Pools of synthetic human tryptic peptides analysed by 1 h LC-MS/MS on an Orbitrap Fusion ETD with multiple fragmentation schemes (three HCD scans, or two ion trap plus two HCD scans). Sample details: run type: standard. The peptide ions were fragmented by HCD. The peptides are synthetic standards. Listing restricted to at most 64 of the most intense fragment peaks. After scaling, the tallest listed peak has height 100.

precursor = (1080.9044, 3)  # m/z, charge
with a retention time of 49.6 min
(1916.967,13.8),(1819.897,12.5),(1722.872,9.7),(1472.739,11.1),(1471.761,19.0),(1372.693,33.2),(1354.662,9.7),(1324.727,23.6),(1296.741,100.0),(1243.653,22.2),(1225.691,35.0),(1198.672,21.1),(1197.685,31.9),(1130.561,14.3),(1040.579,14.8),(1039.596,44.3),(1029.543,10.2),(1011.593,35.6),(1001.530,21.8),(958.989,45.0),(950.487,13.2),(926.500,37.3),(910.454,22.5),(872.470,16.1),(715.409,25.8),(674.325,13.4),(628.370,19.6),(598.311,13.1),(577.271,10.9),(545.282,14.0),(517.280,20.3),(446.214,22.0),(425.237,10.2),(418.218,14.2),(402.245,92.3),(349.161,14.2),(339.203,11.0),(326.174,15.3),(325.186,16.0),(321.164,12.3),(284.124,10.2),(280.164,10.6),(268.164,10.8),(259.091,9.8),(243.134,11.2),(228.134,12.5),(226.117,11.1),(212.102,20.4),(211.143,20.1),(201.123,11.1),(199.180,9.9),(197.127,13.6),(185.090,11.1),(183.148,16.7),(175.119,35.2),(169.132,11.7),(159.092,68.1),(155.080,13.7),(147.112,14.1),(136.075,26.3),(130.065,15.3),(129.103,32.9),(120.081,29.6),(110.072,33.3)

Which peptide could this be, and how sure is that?
- ARTLSVSPNLWVPPGGHVELEEELLDGGLR	very high, 99%

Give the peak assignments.
110.072 = imm H, 155.080 = PG internal, 159.092 = imm W, 169.132 = VP-CO internal, 175.119 = y1, 185.090 = SP internal, 197.127 = VP internal, 201.123 = LS internal, 212.102 = PN internal, 228.134 = NL internal, 243.134 = EL internal, 259.091 = EE internal, 325.186 = PNL internal, 349.161 = PGGH internal, 402.245 = y4, 446.214 = PPGGH internal, 517.280 = y5, 545.282 = PPGGHV internal, 577.271 = PGGHVE internal, 628.370 = b6, 715.409 = b7, 872.470 = y8, 910.454 = y17++, 926.500 = b9, 950.487 = y18-NH3++, 958.989 = y18++, 1001.530 = y9, 1011.593 = a10, 1039.596 = b10, 1130.561 = y10, 1225.691 = b11, 1243.653 = y11, 1296.741 = a12, 1324.727 = b12, 1354.662 = y12-H2O, 1372.693 = y12, 1471.761 = y13, 1722.872 = y16, 1819.897 = y17, 1916.967 = y18

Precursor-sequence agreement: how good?
Computed m/z 1080.9052, giving -0.8 ppm error.

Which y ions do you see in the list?
y1, y4, y5, y8, y9, y10, y11, y12, y13, y16, y17 and y18.